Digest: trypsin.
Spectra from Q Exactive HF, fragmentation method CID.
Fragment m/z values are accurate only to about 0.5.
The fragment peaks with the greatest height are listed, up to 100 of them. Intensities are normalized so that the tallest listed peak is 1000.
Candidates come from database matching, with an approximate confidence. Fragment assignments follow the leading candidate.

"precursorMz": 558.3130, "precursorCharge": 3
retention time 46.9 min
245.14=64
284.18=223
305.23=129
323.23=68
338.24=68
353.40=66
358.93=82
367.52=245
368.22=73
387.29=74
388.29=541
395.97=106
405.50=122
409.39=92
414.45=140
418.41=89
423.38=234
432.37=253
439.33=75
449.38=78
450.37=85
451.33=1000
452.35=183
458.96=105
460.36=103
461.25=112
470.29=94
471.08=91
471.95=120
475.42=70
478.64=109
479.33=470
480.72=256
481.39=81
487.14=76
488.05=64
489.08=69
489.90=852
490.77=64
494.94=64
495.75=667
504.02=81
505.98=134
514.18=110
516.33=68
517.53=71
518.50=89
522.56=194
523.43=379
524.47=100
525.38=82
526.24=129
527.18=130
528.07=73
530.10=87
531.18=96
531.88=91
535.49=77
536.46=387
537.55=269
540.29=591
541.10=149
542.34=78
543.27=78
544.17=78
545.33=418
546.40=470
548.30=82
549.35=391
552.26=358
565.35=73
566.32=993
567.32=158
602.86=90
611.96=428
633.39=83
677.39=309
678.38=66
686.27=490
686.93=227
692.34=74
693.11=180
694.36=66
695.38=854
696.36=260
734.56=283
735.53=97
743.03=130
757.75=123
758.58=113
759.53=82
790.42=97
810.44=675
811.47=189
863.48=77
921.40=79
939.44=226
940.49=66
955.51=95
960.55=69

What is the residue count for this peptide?
Number of residues: 9.

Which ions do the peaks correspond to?
b4-H2O^2 at 358.93; b5^2 at 432.37; y1 at 451.33; y1+i at 452.35; y5^2 at 470.29; b6^2 at 489.90; y7^3 at 495.75; b7-H2O^2 at 545.33; y2-H2O at 548.30; prec-H2O^3 at 552.26; y2 at 566.32; y2+i at 567.32; b8^2 at 611.96; y6^2 at 686.27; y3 at 695.38; y3+i at 696.36; y7^2 at 743.03; y4 at 810.44; y4+i at 811.47; b5 at 863.48; y5 at 939.44; y5+i at 940.49; b6-H2O at 960.55

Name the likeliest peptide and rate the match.
TSLK[TMTpro]EDEDK[TMTpro] - secure

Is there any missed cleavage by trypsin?
It contains 1, located after K4.

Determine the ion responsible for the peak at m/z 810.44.
At m/z 810.44: y4, corresponding to the last 4 residues (DEDK), charge 1+.

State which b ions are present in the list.
b5, b6 and b8.